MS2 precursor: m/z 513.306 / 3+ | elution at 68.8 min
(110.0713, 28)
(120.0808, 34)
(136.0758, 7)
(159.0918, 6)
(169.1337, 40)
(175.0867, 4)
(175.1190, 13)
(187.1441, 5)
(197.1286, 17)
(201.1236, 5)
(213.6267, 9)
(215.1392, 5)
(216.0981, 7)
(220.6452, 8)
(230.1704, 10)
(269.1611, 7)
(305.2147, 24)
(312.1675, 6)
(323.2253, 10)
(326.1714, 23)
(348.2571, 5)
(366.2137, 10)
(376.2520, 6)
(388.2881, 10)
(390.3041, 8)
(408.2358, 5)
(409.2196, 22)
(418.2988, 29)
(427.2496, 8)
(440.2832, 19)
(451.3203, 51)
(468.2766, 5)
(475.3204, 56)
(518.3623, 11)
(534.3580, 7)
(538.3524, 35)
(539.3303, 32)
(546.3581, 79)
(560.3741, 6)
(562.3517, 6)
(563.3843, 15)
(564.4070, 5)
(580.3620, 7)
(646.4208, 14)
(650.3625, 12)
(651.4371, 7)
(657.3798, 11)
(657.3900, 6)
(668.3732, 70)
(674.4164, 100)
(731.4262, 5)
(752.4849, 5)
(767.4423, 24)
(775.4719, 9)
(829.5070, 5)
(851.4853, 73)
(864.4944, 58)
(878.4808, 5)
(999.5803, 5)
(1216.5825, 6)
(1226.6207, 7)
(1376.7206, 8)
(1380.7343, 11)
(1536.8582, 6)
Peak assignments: y1 = 175.1190, y4^2 = 213.6267, y5 = 539.3303, y6 = 668.3732, y7 = 767.4423, y8 = 864.4944, b1 = 418.2988, b2 = 475.3204, b3 = 546.3581, b4 = 674.4164, b7 = 999.5803, y3-NH3 = 312.1675, y4-H2O = 408.2358, y4-NH3 = 409.2196, y6-H2O = 650.3625, b4-NH3 = 657.3900, a1 = 390.3041, a3 = 518.3623, a4 = 646.4208, int(PV-CO) = 169.1337, int(PV) = 197.1286, int(PVE) = 326.1714, intact tag = 305.2147
Potential peptides:
  [TMTpro]-IGAQPVEIPPGR	99%
Modified residues: a TMTpro tag on the N-terminus | Cleavages seen: 9 of 11 | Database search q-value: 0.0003 | Observed mass: 1536.896 Da | Order not fixed by the main ion series: P9-G11

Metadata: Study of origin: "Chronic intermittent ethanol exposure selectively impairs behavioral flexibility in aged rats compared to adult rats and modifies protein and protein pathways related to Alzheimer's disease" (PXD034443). Species: Rattus norvegicus. Sample details: material: hippocampus; time: young adult (8 weeks old at start); tmt mix: ethanol gavage and water gavage rats; fraction: 2. Proteins were subjected to digestion with trypsin. For these measurements the instrument was Q Exactive HF.